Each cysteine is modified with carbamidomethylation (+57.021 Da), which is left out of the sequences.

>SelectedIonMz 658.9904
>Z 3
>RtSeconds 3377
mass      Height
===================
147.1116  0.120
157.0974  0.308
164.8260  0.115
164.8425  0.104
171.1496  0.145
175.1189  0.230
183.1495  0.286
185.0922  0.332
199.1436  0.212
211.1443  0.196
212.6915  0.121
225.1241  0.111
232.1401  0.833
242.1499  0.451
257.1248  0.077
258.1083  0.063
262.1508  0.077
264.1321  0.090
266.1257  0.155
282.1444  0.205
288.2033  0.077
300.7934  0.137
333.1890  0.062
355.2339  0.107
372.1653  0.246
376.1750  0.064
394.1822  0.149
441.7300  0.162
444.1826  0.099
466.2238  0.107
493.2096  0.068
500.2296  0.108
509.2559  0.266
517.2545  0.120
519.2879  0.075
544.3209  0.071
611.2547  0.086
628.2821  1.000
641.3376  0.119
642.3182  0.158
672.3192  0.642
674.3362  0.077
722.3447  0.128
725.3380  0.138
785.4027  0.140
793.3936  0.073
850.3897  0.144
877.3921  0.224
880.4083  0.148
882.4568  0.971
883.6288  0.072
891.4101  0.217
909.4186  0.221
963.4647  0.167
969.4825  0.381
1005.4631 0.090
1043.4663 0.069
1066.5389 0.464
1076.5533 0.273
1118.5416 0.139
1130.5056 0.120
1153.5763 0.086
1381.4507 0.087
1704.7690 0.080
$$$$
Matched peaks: 147.1116 (y1); 509.2559 (y5); 672.3192 (y6); 785.4027 (y7); 882.4568 (y8); 441.7300 (y8^2); 969.4825 (y9); 1066.5389 (y10); 1153.5763 (y11); 674.3362 (y13^2); 372.1653 (b3); 500.2296 (b4); 628.2821 (b5); 725.3380 (b6); 909.4186 (b8); 793.3936 (y15-18^2); 611.2547 (b5-17); 891.4101 (b8-18); 157.0974 (internal PS-28); 183.1495 (internal PI-28); 185.0922 (internal PS); 211.1443 (internal PI); 257.1248 (internal QQ); 264.1321 (internal PPS-18); 266.1257 (internal HQ); 282.1444 (internal PPS); 394.1822 (internal HQQ)
First choice: YAHQQPPSPSPIYSSSTK
Confidence in the match: near certain, 99%
Other possibilities: -
Modifications: none
Explained intensity: 57%
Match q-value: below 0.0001
From protein: Paxillin (Pxn, Q66H76)
Measured neutral mass: 1973.949 Da
Order not fixed by the main ion series: Y1-H3, S14-T17

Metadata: Organism of origin: Rattus norvegicus. Experimental condition: strain: Sprague-Dawley; material: liver; treatment: disulfiram; dose: 100 mg/kg body weight; medium: standard diet; time: 12 weeks. The sample was digested using trypsin. Tandem mass spectra were obtained on Q Exactive by means of HCD fragmentation.